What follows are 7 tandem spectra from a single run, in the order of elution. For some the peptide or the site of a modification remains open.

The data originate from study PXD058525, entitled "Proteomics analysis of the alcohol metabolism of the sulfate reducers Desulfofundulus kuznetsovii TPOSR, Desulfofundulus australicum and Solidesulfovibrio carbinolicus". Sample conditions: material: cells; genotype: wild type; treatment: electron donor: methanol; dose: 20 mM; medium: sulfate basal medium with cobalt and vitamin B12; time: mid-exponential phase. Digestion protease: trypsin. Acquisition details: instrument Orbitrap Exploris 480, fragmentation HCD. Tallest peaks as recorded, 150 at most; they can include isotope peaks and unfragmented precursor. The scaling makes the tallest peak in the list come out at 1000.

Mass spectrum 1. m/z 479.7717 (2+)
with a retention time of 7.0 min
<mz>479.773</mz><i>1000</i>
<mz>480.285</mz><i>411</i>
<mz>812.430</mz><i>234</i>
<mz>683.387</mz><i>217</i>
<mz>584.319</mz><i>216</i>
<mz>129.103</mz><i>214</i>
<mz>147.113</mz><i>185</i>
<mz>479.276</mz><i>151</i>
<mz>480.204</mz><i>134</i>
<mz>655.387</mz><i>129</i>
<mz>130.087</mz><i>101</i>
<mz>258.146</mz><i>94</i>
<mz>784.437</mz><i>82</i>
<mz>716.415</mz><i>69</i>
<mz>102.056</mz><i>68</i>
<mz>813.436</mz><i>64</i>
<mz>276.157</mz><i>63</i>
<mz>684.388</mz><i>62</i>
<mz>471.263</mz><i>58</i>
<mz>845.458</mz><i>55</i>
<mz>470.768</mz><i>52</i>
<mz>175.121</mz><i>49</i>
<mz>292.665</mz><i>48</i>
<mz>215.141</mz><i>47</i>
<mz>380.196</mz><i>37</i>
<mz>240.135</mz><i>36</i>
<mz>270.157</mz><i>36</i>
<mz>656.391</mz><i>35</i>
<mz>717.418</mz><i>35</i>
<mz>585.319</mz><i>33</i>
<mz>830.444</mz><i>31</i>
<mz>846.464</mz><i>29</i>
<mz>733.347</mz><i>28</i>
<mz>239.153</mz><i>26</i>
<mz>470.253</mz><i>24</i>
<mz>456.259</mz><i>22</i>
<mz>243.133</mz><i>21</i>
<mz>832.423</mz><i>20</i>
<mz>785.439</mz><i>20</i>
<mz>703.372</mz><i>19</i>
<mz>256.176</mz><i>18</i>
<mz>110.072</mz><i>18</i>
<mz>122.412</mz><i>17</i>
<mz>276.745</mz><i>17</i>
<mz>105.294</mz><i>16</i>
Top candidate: VREAQVEK [0.85]
Monoisotopic mass: 957.5243 Da | Error: +4.7 ppm
Peak identities:
imm. E: 102.06
y1-H2O: 129.10
y1-NH3: 130.09
y1: 147.11
b2-NH3: 239.15
b2: 256.18
y2-H2O: 258.15
y2: 276.16
b5++: 292.67
b4: 456.26
parent-H2O++: 470.77
parent-NH3++: 471.26
parent++: 479.77
b5: 584.32
b5 13C: 585.32
b6: 683.39
b6 13C: 684.39
y6: 703.37
a7: 784.44
a7 13C: 785.44
b7: 812.43
b7 13C: 813.44

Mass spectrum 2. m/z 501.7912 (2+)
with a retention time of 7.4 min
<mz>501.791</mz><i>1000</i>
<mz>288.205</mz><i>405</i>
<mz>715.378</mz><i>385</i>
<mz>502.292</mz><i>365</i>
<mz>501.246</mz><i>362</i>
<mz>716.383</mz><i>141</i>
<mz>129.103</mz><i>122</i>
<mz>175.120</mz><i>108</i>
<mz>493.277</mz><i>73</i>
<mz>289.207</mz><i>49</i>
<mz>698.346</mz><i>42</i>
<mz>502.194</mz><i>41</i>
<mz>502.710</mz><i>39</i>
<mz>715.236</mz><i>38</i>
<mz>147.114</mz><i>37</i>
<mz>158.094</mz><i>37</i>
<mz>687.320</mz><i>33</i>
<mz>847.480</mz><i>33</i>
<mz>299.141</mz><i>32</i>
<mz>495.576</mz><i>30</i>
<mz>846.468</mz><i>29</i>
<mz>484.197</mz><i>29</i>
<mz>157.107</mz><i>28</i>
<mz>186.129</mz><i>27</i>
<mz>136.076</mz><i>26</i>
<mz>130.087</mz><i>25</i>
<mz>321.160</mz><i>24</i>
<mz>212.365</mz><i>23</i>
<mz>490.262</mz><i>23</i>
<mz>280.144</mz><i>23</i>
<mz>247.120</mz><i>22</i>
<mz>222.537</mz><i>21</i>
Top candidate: RKVESDLR [0.80]
Peak identities:
y1-H2O: 157.11
y1-NH3: 158.09
y1: 175.12
y2: 288.21
y2 13C: 289.21
y4: 490.26
parent-NH3++: 493.28
parent++: 501.79
parent++ 13C: 502.29
b6-NH3: 698.35
b6: 715.38
b6 13C: 716.38
y7: 846.47

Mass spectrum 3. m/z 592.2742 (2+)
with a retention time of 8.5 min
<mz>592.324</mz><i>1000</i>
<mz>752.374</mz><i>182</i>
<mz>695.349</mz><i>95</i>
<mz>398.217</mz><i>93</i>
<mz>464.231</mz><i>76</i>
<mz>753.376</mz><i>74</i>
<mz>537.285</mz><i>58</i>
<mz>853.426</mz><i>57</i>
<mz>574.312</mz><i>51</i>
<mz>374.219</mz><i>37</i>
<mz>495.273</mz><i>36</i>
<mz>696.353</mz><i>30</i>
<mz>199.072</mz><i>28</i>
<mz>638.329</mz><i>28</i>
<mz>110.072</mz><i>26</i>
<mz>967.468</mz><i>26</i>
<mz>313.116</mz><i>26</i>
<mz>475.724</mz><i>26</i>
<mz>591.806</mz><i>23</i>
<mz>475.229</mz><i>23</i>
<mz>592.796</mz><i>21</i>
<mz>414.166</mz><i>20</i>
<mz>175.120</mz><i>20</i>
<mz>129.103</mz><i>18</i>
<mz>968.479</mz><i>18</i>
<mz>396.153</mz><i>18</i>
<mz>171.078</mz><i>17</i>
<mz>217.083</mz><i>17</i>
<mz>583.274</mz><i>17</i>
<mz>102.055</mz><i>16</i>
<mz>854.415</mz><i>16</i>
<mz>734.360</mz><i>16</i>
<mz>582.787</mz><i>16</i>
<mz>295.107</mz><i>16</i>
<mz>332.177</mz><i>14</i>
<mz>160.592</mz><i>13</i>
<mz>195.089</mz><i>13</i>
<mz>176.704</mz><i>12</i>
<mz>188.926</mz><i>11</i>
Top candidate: unassigned

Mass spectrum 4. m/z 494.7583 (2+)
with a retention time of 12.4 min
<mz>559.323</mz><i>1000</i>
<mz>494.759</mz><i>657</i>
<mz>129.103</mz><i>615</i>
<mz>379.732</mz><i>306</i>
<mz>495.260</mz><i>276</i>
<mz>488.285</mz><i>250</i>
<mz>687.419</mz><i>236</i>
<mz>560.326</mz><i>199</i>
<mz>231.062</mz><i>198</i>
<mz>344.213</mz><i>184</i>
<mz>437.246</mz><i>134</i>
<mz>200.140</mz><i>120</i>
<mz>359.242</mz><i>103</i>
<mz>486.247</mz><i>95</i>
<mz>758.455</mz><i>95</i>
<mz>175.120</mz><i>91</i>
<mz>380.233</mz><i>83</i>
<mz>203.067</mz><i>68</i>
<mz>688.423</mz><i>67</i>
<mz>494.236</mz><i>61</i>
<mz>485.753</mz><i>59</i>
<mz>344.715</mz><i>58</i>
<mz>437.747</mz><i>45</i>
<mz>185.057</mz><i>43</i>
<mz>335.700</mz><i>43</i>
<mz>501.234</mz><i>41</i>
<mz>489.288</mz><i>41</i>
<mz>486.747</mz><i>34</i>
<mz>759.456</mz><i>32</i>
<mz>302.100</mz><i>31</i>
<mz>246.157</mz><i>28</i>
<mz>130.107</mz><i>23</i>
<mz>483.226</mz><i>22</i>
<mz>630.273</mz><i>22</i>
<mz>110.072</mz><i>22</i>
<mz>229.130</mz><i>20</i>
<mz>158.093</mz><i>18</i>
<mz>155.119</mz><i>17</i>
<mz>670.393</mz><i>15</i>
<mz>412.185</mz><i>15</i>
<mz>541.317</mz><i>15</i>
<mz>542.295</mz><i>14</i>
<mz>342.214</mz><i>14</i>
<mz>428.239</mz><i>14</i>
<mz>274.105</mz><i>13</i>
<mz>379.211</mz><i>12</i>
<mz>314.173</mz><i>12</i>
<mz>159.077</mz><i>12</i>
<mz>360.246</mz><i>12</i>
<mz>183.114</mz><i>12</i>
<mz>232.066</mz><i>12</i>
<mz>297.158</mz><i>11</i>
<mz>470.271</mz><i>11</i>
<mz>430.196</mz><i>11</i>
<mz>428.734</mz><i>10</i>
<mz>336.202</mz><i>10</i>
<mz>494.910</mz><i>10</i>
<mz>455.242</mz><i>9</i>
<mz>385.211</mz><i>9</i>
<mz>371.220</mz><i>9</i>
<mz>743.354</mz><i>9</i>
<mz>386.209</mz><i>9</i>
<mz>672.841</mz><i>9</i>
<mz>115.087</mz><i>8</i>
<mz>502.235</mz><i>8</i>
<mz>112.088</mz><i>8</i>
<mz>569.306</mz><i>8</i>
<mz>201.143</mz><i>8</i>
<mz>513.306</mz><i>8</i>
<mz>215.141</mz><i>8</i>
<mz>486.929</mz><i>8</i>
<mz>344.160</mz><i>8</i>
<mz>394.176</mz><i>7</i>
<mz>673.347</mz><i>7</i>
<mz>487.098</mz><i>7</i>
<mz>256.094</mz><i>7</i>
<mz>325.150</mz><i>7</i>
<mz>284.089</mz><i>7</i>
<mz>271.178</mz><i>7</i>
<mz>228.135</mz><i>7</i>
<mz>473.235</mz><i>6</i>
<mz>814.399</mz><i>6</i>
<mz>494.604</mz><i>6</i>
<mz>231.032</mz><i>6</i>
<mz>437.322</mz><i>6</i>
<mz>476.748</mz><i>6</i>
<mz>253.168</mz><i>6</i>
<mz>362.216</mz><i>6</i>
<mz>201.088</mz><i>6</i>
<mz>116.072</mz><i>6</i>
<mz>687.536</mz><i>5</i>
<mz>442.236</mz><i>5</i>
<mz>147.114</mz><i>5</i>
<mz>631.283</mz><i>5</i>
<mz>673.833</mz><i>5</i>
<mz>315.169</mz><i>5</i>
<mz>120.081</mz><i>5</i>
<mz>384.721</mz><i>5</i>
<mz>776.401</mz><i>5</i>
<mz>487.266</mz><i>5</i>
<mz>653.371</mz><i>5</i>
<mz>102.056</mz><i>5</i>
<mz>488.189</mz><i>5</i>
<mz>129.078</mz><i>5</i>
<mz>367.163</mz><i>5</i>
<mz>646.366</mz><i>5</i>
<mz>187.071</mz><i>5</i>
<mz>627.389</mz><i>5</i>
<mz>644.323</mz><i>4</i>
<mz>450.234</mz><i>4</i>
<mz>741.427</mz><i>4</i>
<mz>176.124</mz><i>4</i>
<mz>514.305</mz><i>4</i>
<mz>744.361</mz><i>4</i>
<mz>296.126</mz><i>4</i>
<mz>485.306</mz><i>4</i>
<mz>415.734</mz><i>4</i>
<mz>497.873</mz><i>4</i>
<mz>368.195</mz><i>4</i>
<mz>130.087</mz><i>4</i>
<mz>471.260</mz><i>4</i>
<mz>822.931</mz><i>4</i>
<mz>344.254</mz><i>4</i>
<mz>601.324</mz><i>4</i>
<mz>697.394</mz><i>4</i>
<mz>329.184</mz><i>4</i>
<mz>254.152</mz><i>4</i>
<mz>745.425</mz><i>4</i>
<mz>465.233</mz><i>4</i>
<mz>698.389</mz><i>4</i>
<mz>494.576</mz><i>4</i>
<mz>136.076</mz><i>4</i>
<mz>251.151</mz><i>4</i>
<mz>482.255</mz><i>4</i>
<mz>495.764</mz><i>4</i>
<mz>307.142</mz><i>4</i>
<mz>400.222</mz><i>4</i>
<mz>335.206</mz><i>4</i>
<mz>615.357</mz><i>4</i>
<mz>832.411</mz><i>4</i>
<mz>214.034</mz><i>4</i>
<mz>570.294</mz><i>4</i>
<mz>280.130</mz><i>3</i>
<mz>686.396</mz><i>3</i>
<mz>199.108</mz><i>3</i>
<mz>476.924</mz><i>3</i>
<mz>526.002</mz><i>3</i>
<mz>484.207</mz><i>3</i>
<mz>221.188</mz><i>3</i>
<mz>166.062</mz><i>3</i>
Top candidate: KDGEEAIAR [0.45]; alternatively TEAQAELAR [0.30]
The fragments do not clearly separate these candidates.
Peak identities for the first candidate:
imm. E: 102.06
imm. R-NH3: 112.09
y1-NH3: 158.09
y1: 175.12
y1 13C: 176.12
y2-NH3: 229.13
y2: 246.16
internal-DGE-H2O: 284.09
internal-DGE: 302.10
internal-EAI: 314.17
y3-NH3: 342.21
y3: 359.24
y3 13C: 360.25
internal-EAIA: 385.21
b4-H2O: 412.19
b4: 430.20
parent-H2O++: 485.75
parent-NH3++: 486.25
parent-NH3++ 13C: 486.75
parent++: 494.76
parent++ 13C: 495.26
parent++ 13C2: 495.76
y5-H2O: 541.32
y5-NH3: 542.30
y5: 559.32
y5 13C: 560.33
b6: 630.27
b7: 743.35
b7 13C: 744.36
b8: 814.40

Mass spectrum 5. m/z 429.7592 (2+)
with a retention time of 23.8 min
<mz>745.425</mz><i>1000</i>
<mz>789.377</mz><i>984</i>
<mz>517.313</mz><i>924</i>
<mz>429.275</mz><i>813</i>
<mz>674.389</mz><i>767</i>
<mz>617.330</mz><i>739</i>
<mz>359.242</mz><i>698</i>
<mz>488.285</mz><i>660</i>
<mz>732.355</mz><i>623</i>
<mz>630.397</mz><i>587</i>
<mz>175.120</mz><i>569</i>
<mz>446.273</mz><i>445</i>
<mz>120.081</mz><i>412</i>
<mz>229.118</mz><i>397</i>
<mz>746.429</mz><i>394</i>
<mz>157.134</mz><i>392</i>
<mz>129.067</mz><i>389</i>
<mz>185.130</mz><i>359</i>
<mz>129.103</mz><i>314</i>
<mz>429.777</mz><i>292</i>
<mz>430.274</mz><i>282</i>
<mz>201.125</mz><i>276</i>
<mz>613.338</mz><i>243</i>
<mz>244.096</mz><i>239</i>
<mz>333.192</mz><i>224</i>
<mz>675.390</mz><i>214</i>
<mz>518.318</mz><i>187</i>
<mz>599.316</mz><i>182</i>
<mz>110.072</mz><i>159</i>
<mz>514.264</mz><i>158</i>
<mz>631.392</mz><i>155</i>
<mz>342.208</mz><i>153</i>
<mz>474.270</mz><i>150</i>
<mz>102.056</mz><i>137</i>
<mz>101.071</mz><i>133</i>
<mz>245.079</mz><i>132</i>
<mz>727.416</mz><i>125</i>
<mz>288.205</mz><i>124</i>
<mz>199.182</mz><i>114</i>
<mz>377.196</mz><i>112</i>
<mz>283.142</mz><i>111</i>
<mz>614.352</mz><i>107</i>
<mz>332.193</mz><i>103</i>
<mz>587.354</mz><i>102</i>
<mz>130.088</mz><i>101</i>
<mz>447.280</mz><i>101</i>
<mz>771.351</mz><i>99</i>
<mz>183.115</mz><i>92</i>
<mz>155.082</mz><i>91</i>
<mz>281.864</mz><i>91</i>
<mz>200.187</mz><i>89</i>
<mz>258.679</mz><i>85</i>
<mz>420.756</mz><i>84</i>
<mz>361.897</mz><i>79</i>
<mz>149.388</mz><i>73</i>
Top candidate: LDIALASR [0.95]
Monoisotopic mass: 857.4971 Da | Error: +7.9 ppm
Peak identities:
y1: 175.12
a2: 201.13
b2: 229.12
y3: 333.19
b3: 342.21
parent-H2O++: 420.76
y4: 446.27
y4 13C: 447.28
y5: 517.31
y5 13C: 518.32
y6: 630.40
y7-H2O: 727.42
y7: 745.43
y7 13C: 746.43

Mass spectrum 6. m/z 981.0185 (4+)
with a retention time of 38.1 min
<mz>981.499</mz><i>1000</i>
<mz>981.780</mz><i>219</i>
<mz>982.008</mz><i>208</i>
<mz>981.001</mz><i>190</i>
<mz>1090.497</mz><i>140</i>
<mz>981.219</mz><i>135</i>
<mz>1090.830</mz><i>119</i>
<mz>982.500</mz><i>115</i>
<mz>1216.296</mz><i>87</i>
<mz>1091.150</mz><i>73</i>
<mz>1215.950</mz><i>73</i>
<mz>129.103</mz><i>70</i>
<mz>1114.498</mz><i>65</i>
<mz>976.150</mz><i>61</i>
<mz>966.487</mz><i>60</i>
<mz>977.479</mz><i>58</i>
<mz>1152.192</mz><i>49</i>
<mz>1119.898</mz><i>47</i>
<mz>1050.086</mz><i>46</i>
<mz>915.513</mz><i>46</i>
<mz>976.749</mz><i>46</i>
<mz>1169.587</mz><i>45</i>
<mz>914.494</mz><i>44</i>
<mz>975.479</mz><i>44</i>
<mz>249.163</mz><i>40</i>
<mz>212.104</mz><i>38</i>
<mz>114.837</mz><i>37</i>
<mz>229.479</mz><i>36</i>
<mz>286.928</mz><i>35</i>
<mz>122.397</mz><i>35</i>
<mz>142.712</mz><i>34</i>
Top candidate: unknown

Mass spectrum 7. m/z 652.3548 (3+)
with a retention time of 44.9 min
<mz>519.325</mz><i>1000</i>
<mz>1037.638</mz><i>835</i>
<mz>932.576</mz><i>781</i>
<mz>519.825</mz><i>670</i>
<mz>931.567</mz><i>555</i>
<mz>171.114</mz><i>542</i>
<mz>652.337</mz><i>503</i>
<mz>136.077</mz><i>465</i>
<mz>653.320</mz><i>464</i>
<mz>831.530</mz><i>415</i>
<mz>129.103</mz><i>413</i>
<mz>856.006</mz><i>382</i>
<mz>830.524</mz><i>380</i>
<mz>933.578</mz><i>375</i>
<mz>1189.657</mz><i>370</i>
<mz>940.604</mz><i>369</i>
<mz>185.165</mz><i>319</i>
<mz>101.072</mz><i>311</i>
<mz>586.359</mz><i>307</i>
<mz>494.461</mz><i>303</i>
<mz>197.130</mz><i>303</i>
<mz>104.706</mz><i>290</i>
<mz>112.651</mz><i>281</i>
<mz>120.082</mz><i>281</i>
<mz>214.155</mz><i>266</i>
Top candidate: unassigned